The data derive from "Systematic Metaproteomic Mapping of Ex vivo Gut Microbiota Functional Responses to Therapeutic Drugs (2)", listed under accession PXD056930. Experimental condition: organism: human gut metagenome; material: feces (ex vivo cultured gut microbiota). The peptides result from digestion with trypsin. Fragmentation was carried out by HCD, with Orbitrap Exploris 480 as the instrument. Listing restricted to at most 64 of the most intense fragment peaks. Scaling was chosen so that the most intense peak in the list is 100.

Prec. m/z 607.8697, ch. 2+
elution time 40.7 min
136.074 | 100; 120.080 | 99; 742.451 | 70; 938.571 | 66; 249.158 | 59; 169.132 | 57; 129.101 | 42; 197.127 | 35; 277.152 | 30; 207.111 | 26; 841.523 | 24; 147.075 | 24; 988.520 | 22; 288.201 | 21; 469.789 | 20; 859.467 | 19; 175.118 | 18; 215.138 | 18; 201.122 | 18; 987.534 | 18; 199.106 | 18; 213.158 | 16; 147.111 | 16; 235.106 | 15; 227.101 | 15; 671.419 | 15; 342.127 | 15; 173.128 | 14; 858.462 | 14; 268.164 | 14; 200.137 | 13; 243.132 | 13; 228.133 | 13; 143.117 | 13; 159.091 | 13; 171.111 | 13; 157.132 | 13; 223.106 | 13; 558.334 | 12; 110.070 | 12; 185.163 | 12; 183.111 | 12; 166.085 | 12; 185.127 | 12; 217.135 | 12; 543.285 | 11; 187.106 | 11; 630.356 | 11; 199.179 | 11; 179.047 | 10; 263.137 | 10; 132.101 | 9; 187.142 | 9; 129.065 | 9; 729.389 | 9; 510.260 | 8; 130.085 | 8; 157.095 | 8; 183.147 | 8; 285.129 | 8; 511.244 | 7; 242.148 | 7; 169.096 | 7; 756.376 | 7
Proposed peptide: IYPVALNVGLR 99%
Modifications: none
Molecular formula: C57H95N15O14
Error: +5.4 ppm
Bond coverage: 7 of 10
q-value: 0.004
Specificity: one end was not made by the enzyme
Order not shown by the fragments: I1-Y2, N7-G9
Annotated peaks:
175.118  y1
288.201  y2
558.334  y5
671.419  y6
742.451  y7
841.523  y8
938.571  y9
469.789  y9(2+)
277.152  b2
249.158  a2
268.164  int. PVA
136.074  imm. Y